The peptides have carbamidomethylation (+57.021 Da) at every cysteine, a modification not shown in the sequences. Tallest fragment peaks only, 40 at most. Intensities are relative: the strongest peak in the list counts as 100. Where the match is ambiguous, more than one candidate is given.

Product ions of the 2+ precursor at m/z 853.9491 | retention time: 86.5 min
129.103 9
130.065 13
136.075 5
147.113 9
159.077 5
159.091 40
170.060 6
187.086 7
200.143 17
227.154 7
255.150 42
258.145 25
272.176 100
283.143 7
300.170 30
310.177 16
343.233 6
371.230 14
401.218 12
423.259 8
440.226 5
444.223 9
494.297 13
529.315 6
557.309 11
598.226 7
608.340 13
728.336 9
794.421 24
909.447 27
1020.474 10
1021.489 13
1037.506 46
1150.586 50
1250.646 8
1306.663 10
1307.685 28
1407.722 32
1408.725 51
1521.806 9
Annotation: y1-H2O 129.103 | immonium Y 136.075 | y1 147.113 | int TG 159.077 | immonium W 159.091 | int TGV 258.145 | a2 272.176 | b2 300.170 | y2 310.177 | int LTGV 371.230 | b3 401.218 | y3 423.259 | b4-H2O 440.226 | y4 494.297 | a5 529.315 | b5 557.309 | y5 608.340 | y6 794.421 | y7 909.447 | y8-NH3 1020.474 | y8 1037.506 | y9 1150.586 | y12 1407.722 | y12 isotope 1408.725
Call: WLTGVIQDWNALYK (prob. 99%)
Chemical formula: C82H119N19O21
Share of listed intensity explained: 74%
Bonds covered: 11 of 13
Organism: Sordaria macrospora
Observed mass: 1705.884 Da

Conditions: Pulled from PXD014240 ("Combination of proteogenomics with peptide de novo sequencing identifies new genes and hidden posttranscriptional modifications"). The specimen is from Sordaria macrospora. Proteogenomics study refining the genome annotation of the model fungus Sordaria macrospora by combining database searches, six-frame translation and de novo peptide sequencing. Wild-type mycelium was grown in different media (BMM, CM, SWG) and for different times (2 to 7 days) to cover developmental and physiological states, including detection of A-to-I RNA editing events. Digestion: trypsin.